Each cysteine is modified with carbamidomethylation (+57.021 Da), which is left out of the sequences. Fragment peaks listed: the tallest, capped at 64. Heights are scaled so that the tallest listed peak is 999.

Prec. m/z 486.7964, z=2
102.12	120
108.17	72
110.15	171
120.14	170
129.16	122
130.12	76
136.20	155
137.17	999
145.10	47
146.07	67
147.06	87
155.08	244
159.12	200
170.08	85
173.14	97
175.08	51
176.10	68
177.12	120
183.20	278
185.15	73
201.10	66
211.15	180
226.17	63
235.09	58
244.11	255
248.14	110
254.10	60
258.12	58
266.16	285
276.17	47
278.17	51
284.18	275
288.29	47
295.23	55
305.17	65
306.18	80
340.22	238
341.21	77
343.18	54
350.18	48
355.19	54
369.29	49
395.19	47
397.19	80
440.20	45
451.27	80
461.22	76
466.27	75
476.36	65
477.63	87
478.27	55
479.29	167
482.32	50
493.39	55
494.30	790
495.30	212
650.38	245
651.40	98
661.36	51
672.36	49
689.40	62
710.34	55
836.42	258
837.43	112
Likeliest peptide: K[Label:13C(6)15N(2)]WGVPIEK[Label:13C(6)15N(2)]
ID confidence: 0.99
Also possible: n/a
PTMs: a heavy SILAC label on K1 and a heavy SILAC label on K8
Chemical formula: C34[13C]12H73N7[15N]4O11
Matched intensity: 56%
Precursor neutral mass: 971.578 Da
Fragment matches:
102.12	120 (?)
108.17	72 (?)
110.15	171 (?)
120.14	170 (?)
129.16	122 (?)
130.12	76 (?)
136.20	155 (?)
137.17	999 (y1-18)
145.10	47 (?)
146.07	67 (?)
147.06	87 (?)
155.08	244 (y1)
159.12	200 (imm W)
170.08	85 (?)
173.14	97 (?)
175.08	51 (?)
176.10	68 (?)
177.12	120 (?)
183.20	278 (?)
185.15	73 (?)
201.10	66 (?)
211.15	180 (?)
226.17	63 (?)
235.09	58 (?)
244.11	255 (?)
248.14	110 (y4^2)
254.10	60 (?)
258.12	58 (?)
266.16	285 (y2-18)
276.17	47 (?)
278.17	51 (?)
284.18	275 (y2)
288.29	47 (?)
295.23	55 (a2)
305.17	65 (b2-18)
306.18	80 (b2-17)
340.22	238 (?)
341.21	77 (?)
343.18	54 (?)
350.18	48 (?)
355.19	54 (?)
369.29	49 (?)
395.19	47 (?)
397.19	80 (y3)
440.20	45 (?)
451.27	80 (a4)
461.22	76 (b4-18)
466.27	75 (?)
476.36	65 (y4-18)
477.63	87 (p-18^2)
478.27	55 (?)
479.29	167 (b4)
482.32	50 (?)
493.39	55 (?)
494.30	790 (y4)
495.30	212 (y4 M+1)
650.38	245 (y6)
651.40	98 (y6 M+1)
661.36	51 (?)
672.36	49 (b6-17)
689.40	62 (b6)
710.34	55 (?)
836.42	258 (y7)
837.43	112 (y7 M+1)

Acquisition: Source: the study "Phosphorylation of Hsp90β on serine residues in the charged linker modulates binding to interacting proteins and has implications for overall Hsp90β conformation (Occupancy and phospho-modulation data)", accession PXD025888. This sample is of Homo sapiens origin. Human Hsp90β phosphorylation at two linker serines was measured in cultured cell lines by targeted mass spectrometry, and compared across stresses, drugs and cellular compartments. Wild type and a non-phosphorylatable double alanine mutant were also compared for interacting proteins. The data come from Orbitrap Fusion. MS2 resolution: low (0.5 m/z tolerance).